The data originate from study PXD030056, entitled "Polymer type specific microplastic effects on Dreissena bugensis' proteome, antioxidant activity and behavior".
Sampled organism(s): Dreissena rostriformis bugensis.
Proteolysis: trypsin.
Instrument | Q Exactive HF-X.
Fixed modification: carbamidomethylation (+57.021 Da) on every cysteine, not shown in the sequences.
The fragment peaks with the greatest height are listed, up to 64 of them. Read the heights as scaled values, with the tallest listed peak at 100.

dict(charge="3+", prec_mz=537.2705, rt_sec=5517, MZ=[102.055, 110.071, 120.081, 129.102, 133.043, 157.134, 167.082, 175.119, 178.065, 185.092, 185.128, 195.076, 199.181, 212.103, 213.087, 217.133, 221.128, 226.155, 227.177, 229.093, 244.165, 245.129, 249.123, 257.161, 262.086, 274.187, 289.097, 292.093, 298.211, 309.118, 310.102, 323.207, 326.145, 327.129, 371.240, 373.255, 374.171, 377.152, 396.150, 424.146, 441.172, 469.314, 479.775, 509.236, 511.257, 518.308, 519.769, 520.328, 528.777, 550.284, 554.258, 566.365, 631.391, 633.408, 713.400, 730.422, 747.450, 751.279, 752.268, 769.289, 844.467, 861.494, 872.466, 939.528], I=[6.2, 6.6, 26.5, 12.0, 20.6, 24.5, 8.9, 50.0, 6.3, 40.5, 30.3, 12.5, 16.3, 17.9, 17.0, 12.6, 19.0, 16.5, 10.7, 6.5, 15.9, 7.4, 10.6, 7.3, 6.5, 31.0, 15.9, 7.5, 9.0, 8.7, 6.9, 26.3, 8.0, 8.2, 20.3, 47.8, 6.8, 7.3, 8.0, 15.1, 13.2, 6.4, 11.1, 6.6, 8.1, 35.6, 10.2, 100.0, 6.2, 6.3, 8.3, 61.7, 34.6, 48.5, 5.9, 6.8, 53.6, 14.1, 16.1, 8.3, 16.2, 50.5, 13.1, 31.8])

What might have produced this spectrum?
QHQMEDPLIFPVR
Assignment confidence: probable

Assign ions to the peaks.
y1 = 175.119; y2 = 274.187; y3 = 371.240; y4 = 518.308; y5 = 631.391; b6 = 769.289; y2-NH3 = 257.161; y8-NH3 = 939.528; b3-NH3 = 377.152; b6-H2O = 751.279; b6-NH3 = 752.268; imm E = 102.055; imm H = 110.071; imm F = 120.081

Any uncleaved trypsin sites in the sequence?
None were missed.

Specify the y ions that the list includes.
y1, y2, y3, y4 and y5.

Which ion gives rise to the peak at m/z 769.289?
At m/z 769.289 the ion is b6, which denotes the first 6 residues (QHQMED), charge 1+.

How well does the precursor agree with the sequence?
Compared with the calculated m/z (537.2767), the error amounts to -11.5 ppm.